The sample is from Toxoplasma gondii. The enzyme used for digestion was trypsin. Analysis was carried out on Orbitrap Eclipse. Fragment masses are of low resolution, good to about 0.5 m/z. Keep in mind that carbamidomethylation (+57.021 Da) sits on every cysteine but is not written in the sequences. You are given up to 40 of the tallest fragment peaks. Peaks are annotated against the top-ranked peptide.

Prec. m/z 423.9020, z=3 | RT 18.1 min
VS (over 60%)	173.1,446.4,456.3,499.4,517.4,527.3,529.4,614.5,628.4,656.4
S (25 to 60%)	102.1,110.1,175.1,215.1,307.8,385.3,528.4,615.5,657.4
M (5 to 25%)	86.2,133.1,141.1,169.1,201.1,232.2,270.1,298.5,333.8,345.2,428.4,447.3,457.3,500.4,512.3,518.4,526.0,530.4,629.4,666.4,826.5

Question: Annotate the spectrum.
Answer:
175.1 y1 +R
232.2 y2 +G
345.2 y3 +L
173.1 y3 2+
446.4 y4 +T
517.4 y5 +A
614.5 y6 +P
307.8 y6 2+
385.3 b3 +RVE
456.3 b4 +A
527.3 b5 +A
656.4 b6 +E
215.1 y2-NH3
428.4 y4-H2O or a4
86.2 imm(L/I)
447.3 y4 isotope
457.3 b4 isotope
518.4 y5 isotope
528.4 b5 isotope
615.5 y6 isotope
657.4 b6 isotope

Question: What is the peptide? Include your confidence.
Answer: RVEAAEPATLGR
ID confidence: 0.99

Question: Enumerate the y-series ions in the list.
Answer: y1, y2, y3, y4, y5 and y6.